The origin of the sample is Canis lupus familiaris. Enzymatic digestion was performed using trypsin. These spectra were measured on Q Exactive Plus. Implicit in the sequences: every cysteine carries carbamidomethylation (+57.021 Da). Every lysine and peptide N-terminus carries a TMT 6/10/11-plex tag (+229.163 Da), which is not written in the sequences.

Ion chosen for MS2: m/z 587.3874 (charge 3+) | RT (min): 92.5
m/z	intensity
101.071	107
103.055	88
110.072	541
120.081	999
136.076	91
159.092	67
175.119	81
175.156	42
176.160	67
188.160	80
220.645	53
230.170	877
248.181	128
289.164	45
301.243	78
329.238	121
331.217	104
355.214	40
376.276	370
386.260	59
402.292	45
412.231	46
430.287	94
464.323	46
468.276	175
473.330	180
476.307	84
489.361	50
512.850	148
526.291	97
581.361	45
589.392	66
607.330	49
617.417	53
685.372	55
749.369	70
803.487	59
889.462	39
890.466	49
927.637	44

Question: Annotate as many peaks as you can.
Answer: 376.276 [y1 +K]; 473.330 [y2 +P]; 927.637 [y4 +PK]; 464.323 [y4²⁺]; 512.850 [y5²⁺ +P]; 329.238 [b1 +V]; 476.307 [b2 +F]; 589.392 [b3 +I]; 301.243 [a1]; 120.081 [imm. F]; 230.170 [whole tag]

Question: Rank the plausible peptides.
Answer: VFIFPPKPK, probability 0.99

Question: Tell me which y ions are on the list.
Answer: y1, y2, y4 and y5.

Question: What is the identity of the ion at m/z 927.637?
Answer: At m/z 927.637 the ion is y4, which denotes the last 4 residues (PKPK), charge 1+.

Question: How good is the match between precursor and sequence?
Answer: The deviation from the calculated m/z of 587.3862 is +2.0 ppm.

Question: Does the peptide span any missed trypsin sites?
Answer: None present.